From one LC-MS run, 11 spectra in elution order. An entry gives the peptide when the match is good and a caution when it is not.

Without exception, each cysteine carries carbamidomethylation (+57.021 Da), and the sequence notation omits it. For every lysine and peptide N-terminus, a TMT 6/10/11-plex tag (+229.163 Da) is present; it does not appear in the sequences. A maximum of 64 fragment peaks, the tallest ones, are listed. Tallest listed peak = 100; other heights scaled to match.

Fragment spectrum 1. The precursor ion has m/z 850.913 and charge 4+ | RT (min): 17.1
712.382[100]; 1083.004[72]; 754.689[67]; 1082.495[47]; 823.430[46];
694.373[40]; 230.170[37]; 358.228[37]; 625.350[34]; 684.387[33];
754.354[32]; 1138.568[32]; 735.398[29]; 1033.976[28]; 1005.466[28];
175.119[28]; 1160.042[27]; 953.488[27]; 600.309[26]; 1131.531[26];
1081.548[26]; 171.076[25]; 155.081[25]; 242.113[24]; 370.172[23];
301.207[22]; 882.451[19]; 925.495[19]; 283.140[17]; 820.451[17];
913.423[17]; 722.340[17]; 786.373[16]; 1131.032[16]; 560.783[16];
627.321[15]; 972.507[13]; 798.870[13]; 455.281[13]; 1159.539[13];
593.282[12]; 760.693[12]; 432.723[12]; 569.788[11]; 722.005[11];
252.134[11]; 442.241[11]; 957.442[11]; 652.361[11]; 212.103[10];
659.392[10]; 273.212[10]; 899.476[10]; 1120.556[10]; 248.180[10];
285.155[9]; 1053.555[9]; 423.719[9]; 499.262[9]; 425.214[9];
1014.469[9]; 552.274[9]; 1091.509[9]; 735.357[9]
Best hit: AGPP(ox)GSPGAQGPPGPSGATGLSGDGGERGETGPP(ox)GR
P(correct): 35%
Labelled peaks: internal GP = 155.081, internal P(ox)G = 171.076, y1 = 175.119, cleaved tag = 230.170, internal GSP = 242.113, internal GPP = 252.134, a1 = 273.212, internal QGP = 283.140, b1 = 301.207, b2 = 358.228, y4-NH3 = 425.214, y4 = 442.241, b3 = 455.281, y5 = 499.262, y12²⁺ = 593.282, y6 = 600.309, b5 = 625.350, a6 = 684.387, b6-H2O = 694.373, b6 = 712.382, y8 = 786.373, y17-H2O²⁺ = 798.870, y20-H2O²⁺ = 913.423, y22-H2O²⁺ = 1005.466, y22²⁺ = 1014.469, y23-H2O²⁺ = 1033.976, y24-H2O²⁺ = 1082.495, y24-NH3²⁺ = 1083.004, y24²⁺ = 1091.509, y25-H2O²⁺ = 1131.032, y25-NH3²⁺ = 1131.531, y26-H2O²⁺ = 1159.539, y26-NH3²⁺ = 1160.042

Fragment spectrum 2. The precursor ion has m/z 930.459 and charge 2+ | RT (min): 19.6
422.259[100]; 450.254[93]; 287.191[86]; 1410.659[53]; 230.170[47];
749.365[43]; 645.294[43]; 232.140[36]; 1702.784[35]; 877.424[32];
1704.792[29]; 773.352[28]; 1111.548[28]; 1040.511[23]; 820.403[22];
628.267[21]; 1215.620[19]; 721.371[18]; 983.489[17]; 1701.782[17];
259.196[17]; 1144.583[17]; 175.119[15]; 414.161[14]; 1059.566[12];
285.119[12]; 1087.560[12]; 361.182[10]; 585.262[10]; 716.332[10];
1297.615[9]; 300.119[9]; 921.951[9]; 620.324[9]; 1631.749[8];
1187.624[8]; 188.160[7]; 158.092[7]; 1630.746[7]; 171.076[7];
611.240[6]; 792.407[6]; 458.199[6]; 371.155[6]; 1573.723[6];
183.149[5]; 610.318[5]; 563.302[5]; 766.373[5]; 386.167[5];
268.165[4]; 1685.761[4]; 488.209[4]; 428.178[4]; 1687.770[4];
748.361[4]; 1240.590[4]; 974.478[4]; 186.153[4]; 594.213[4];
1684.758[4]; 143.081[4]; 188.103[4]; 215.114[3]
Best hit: GYP(ox)GEAGPIGAP(ox)GNEGR
P(correct): 75%
Labelled peaks: internal P(ox)G-CO = 143.081, y1-NH3 = 158.092, internal P(ox)G = 171.076, y1 = 175.119, y2-NH3 = 215.114, cleaved tag = 230.170, y2 = 232.140, a1 = 259.196, internal GPI = 268.165, internal P(ox)GN = 285.119, b1 = 287.191, internal P(ox)GE = 300.119, y3 = 361.182, internal P(ox)GEA = 371.155, internal P(ox)GNE = 414.161, a2 = 422.259, internal P(ox)GEAG = 428.178, b2 = 450.254, y4-NH3 = 458.199, b3 = 563.302, b4 = 620.324, y6-NH3 = 628.267, y6 = 645.294, y7 = 716.332, a5 = 721.371, b5 = 749.365, y8 = 773.352, a6 = 792.407, b6 = 820.403, b7 = 877.424, parent-NH3²⁺ = 921.951, b8 = 974.478, y10 = 983.489, y11 = 1040.511, a9 = 1059.566, b9 = 1087.560, y12 = 1111.548, b10 = 1144.583, a11 = 1187.624, b11 = 1215.620, y13 = 1240.590, y14 = 1297.615, y15 = 1410.659, y16 = 1573.723

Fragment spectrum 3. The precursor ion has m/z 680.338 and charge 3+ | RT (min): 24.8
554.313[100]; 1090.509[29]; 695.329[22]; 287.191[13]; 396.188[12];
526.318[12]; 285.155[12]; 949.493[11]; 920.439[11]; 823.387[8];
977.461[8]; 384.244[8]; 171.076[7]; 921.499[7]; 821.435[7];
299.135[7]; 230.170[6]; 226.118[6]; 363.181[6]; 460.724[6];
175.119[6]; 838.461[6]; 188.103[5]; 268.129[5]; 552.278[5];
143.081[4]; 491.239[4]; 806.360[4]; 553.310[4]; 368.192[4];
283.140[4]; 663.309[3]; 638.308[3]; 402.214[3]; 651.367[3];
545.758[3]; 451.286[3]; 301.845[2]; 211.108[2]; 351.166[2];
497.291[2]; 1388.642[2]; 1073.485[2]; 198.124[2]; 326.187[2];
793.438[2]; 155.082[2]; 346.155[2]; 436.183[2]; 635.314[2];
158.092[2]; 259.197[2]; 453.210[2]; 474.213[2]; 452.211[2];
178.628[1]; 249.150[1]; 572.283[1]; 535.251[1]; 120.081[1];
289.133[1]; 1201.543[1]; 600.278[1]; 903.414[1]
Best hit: GPP(ox)GPP(ox)GQP(ox)GPQGFQGMR
P(correct): 75%
Labelled peaks: Imm-F = 120.081, internal P(ox)G-CO = 143.081, internal GP = 155.082, y1-NH3 = 158.092, internal P(ox)G = 171.076, y1 = 175.119, internal PQ-CO = 198.124, internal PP(ox) = 211.108, internal PQ = 226.118, cleaved tag = 230.170, a1 = 259.197, internal PP(ox)G = 268.129, internal GPQ = 283.140, b1 = 287.191, y2-NH3 = 289.133, internal P(ox)GQ = 299.135, y3-NH3 = 346.155, y3 = 363.181, b2 = 384.244, internal PP(ox)GQ = 396.188, y8-NH3²⁺ = 452.211, internal P(ox)GPQG = 453.210, y8²⁺ = 460.724, y4-NH3 = 474.213, y4 = 491.239, b3 = 497.291, a4 = 526.318, internal PP(ox)GPP(ox)G = 535.251, y10²⁺ = 545.758, b4 = 554.313, internal P(ox)GPQGF = 600.278, y5 = 638.308, b5 = 651.367, y6 = 695.329, a7 = 793.438, y7-NH3 = 806.360, b7 = 821.435, y7 = 823.387, y8-NH3 = 903.414, y8 = 920.439, a8 = 921.499, b8 = 949.493, y9 = 977.461, y10-NH3 = 1073.485, y10 = 1090.509, y11-NH3 = 1201.543, y13 = 1388.642

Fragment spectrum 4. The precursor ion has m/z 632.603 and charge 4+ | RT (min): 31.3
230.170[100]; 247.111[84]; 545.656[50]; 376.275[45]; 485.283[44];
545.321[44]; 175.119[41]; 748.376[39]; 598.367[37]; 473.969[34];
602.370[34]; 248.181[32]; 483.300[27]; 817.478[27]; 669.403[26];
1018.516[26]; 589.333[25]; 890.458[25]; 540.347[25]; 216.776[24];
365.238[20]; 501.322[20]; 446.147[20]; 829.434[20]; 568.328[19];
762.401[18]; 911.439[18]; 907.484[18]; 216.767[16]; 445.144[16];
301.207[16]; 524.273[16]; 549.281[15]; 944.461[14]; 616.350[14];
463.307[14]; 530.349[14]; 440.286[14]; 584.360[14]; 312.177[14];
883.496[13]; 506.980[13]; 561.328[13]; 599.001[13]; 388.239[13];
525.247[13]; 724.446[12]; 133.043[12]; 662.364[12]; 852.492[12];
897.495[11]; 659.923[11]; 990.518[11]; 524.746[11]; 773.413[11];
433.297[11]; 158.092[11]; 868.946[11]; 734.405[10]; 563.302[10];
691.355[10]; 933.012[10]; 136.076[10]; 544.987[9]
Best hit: KKPYNEADCAINLM(ox)R as its M+1 isotope
P(correct): 99%
Modifications: oxidation on M14; Chemical formula: C101[13C]12H187N26[15N]3O31S2; Calculated monoisotopic mass: 2525.3703 Da
Labelled peaks: Imm-C(cam) = 133.043, Imm-Y = 136.076, y1-NH3 = 158.092, y1 = 175.119, cleaved tag = 230.170, b5³⁺ = 440.286, b6³⁺ = 483.300, y4-CH4SO = 485.283, b7³⁺ = 506.980, b8³⁺ = 545.321, b8³⁺ iso1 = 545.656, y4 = 549.281, y5-CH4SO = 598.367, parent-CH4SO⁴⁺ = 616.350, b5²⁺ = 659.923, y5 = 662.364, y6-CH4SO = 669.403, b6²⁺ = 724.446, b8²⁺ = 817.478, y7-CH4SO = 829.434, b9²⁺ = 897.495, b10²⁺ = 933.012, y8-CH4SO = 944.461

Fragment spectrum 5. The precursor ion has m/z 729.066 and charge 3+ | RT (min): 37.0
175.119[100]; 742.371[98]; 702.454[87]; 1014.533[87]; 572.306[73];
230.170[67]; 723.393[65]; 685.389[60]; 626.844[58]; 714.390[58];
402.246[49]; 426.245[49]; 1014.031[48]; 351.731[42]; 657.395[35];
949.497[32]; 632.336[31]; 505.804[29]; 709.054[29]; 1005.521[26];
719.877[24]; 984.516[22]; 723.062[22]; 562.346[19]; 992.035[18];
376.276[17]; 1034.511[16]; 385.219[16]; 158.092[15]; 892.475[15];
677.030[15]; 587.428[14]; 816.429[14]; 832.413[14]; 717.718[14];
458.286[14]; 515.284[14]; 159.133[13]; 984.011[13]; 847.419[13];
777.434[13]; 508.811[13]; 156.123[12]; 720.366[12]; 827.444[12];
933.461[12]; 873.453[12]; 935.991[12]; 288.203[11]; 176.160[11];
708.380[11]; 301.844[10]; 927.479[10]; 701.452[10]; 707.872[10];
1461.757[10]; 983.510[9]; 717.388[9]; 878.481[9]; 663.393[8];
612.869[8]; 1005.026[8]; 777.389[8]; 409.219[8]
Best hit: unassigned

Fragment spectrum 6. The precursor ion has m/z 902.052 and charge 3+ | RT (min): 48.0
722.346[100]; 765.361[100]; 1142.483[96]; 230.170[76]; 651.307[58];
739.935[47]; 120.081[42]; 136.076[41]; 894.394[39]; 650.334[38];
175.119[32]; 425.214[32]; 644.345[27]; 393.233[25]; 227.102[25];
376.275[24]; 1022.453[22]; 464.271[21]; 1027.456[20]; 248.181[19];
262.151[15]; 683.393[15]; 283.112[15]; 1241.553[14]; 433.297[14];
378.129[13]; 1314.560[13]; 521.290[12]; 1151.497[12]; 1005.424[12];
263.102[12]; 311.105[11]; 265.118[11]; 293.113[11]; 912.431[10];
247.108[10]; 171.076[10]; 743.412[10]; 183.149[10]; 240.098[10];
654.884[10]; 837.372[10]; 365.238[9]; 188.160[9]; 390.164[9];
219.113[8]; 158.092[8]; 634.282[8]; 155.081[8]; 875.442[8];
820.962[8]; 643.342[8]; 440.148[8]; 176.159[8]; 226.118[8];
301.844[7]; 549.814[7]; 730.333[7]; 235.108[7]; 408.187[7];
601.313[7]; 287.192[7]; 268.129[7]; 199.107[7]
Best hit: YAGEDFDDVM(ox)YEQGDAPEYSR as its M+2 isotope
P(correct): 99%
Modifications: oxidation on M10; Chemical formula: C114[13C]4H165N26[15N]O44S; Calculated monoisotopic mass: 2701.1329 Da
Labelled peaks: Imm-F = 120.081, Imm-Y = 136.076, y1-NH3 = 158.092, y1 = 175.119, internal PE-CO = 199.107, internal PE = 227.102, cleaved tag = 230.170, internal DF-CO = 235.108, y2 = 262.151, internal DF = 263.102, internal YE-CO = 265.118, internal M(ox)Y-CO = 283.112, internal YE = 293.113, internal M(ox)Y = 311.105, a1 = 365.238, internal DFD = 378.129, internal PEY = 390.164, b1 = 393.233, y3-NH3 = 408.187, y3 = 425.214, internal M(ox)YE = 440.148, b2 = 464.271, b3 = 521.290, y5-NH3 = 634.282, b4 = 650.334, y5 = 651.307, y6 = 722.346, b5 = 765.361, y7 = 837.372, y8 = 894.394, b6 = 912.431, y9-NH3 = 1005.424, y9 = 1022.453, b7 = 1027.456, b8 = 1142.483, y10 = 1151.497, b9 = 1241.553, y11 = 1314.560

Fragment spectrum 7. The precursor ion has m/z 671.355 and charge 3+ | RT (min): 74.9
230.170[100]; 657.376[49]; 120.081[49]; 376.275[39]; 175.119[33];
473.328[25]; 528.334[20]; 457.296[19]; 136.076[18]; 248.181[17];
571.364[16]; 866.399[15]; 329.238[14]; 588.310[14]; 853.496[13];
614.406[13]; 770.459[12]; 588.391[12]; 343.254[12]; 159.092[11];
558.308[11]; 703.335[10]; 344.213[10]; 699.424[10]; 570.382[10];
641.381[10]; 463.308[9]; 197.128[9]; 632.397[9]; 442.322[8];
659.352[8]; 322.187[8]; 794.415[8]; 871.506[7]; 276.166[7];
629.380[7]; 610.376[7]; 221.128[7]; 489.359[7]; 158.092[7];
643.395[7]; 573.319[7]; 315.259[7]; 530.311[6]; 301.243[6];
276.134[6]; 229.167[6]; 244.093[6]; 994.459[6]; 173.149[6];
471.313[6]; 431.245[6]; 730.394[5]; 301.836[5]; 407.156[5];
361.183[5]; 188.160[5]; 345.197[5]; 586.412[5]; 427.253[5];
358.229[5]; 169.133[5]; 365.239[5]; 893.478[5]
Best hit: NLAEITFQYDQVADR
P(correct): 90%
Modifications: only the fixed ones; Chemical formula: C86[13C]4H139N22[15N]O29; Calculated monoisotopic mass: 2011.0214 Da
Labelled peaks: Imm-F = 120.081, Imm-Y = 136.076, y1-NH3 = 158.092, y1 = 175.119, cleaved tag = 230.170, b1 = 344.213, y3 = 361.183, internal QYD = 407.156, internal LAEI = 427.253, b2 = 457.296, b3 = 528.334, y5 = 588.310, a4 = 629.380, b4 = 657.376, y6 = 703.335, b5 = 770.459, b6-H2O = 853.496, y7 = 866.399, b6 = 871.506, y8 = 994.459

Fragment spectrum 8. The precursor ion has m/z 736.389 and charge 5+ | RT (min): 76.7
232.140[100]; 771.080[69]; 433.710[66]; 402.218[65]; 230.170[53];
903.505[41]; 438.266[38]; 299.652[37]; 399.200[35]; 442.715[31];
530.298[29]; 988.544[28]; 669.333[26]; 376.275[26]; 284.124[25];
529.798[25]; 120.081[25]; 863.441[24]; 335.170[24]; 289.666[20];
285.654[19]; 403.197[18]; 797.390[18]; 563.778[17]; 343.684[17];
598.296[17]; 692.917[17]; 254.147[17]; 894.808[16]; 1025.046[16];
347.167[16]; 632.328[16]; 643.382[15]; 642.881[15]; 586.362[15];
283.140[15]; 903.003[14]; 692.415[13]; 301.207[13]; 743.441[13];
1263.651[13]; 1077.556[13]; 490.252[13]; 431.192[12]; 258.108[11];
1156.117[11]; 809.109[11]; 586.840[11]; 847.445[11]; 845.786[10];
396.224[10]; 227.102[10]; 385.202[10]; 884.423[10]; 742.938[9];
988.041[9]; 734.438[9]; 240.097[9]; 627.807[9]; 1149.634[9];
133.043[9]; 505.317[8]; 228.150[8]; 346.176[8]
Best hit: no confident match

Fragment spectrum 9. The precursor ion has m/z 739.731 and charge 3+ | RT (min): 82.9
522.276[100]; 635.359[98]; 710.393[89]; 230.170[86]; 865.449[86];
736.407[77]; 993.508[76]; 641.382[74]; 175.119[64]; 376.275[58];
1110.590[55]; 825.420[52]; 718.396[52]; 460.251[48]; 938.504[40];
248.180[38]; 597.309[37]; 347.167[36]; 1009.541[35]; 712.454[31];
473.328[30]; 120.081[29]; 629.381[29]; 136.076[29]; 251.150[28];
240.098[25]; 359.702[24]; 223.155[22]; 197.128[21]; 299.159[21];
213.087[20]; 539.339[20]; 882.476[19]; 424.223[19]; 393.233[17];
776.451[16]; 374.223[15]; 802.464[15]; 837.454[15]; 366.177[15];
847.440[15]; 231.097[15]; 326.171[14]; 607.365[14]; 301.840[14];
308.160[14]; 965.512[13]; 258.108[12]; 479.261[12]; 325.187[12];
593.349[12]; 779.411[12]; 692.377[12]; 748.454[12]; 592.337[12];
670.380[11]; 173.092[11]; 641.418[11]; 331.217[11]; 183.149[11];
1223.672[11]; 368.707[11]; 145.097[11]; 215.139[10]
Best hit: YEITEQLTALDLHIGDR as its M+1 isotope
P(correct): 99%
Modifications: only the fixed ones; Chemical formula: C95[13C]4H159N24[15N]O32; Calculated monoisotopic mass: 2215.1688 Da
Labelled peaks: Imm-Y = 136.076, internal TA-CO = 145.097, internal TA = 173.092, y1 = 175.119, internal IT-H2O = 197.128, internal TE-H2O = 213.087, internal IT = 215.139, internal LH-CO = 223.155, cleaved tag = 230.170, internal TE = 231.097, internal EQ-H2O = 240.098, internal LH = 251.150, internal EQ = 258.108, y5²⁺ = 299.159, y3 = 347.167, internal DLH = 366.177, b1 = 393.233, y4 = 460.251, internal LDLH = 479.261, b2 = 522.276, y5 = 597.309, a3 = 607.365, b3 = 635.359, y6-H2O = 692.377, y6 = 710.393, b4-H2O = 718.396, b4 = 736.407, y7 = 825.420, a5 = 837.454, b5-H2O = 847.440, b5 = 865.449, y8 = 938.504, a6 = 965.512, b6 = 993.508, y9 = 1009.541, y10 = 1110.590, y11 = 1223.672

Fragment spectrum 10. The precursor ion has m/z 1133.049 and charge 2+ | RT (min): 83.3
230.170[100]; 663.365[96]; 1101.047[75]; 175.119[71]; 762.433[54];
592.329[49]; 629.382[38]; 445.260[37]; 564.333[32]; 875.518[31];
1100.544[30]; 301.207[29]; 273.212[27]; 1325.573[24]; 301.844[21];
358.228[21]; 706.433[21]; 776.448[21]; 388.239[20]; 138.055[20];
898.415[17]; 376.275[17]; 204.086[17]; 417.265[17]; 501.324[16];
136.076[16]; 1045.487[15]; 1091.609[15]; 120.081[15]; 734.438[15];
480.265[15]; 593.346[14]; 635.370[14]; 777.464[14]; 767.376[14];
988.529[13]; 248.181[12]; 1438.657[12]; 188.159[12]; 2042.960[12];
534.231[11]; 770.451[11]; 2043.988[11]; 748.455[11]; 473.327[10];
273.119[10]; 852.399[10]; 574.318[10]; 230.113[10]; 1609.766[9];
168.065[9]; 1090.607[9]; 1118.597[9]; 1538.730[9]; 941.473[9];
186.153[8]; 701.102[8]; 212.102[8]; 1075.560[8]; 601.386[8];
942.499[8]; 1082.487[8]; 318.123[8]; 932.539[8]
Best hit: AGSFAVLGGETEM(ox)AFNFDR as its M+1 isotope
P(correct): 99%
Modifications: oxidation on M13; Chemical formula: C97[13C]4H151N24[15N]O32S; Calculated monoisotopic mass: 2263.0782 Da
Labelled peaks: Imm-F = 120.081, y1 = 175.119, cleaved tag = 230.170, y2-NH3 = 273.119, a1 = 273.212, b1 = 301.207, b2 = 358.228, a3 = 417.265, b3 = 445.260, y4-NH3 = 534.231, a4 = 564.333, b4-H2O = 574.318, b4 = 592.329, a5 = 635.370, b5 = 663.365, a6 = 734.438, b6 = 762.433, y7-CH4SO = 852.399, b7 = 875.518, b8 = 932.539, y9-CH4SO = 1082.487, a10 = 1090.607, a10 iso1 = 1091.609, parent-CH4SO²⁺ = 1100.544, parent-CH4SO²⁺ iso1 = 1101.047, b10 = 1118.597, y12-CH4SO = 1325.573, y13-CH4SO = 1438.657

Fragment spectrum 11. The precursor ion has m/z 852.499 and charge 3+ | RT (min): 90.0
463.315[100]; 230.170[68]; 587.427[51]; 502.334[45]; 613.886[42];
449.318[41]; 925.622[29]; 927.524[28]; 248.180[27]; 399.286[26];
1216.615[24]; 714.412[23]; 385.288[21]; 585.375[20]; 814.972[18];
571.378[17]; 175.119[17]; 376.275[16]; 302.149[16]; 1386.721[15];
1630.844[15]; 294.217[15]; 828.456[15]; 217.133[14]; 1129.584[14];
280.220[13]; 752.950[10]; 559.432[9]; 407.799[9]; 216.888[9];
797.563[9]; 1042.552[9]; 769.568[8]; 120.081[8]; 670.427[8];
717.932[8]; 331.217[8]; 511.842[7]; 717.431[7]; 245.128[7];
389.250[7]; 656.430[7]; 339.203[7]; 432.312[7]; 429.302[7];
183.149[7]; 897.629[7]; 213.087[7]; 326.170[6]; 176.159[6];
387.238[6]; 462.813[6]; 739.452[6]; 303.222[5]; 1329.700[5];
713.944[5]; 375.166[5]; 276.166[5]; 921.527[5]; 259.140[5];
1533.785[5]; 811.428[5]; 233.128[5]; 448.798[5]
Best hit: KPLQPFGLSSDVNPDIITR
P(correct): 90%
Modifications: only the fixed ones; Chemical formula: C110[13C]8H193N27[15N]2O33; Calculated monoisotopic mass: 2554.4525 Da
Labelled peaks: Imm-F = 120.081, y1 = 175.119, internal PD = 213.087, internal PF-CO = 217.133, cleaved tag = 230.170, internal PF = 245.128, y2-NH3 = 259.140, y2 = 276.166, b1²⁺ = 294.217, internal PFG = 302.149, internal PDI = 326.170, internal PLQ = 339.203, y3 = 389.250, b3²⁺ = 399.286, b4²⁺ = 463.315, y4 = 502.334, b5²⁺ = 511.842, a1 = 559.432, b6²⁺ = 585.375, b1 = 587.427, b7²⁺ = 613.886, b8²⁺ = 670.427, b9²⁺ = 713.944, y6 = 714.412, a3 = 769.568, b3 = 797.563, y7-NH3 = 811.428, b11²⁺ = 814.972, y7 = 828.456, a4 = 897.629, b13²⁺ = 921.527, b4 = 925.622, y8 = 927.524, y9 = 1042.552, y10 = 1129.584, y11 = 1216.615, y12 = 1329.700, y13 = 1386.721, y14 = 1533.785, y15 = 1630.844

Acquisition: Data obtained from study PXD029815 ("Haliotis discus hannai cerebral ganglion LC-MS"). Origin (species): Haliotis discus hannai. Recorded for this sample: run type: fraction series; material: cerebral ganglion; time of day: 00:00 (group D) and 12:00 (group L) mixed in TMT set. Digestion enzyme: trypsin. Recorded with HCD fragmentation (instrument: LTQ FT).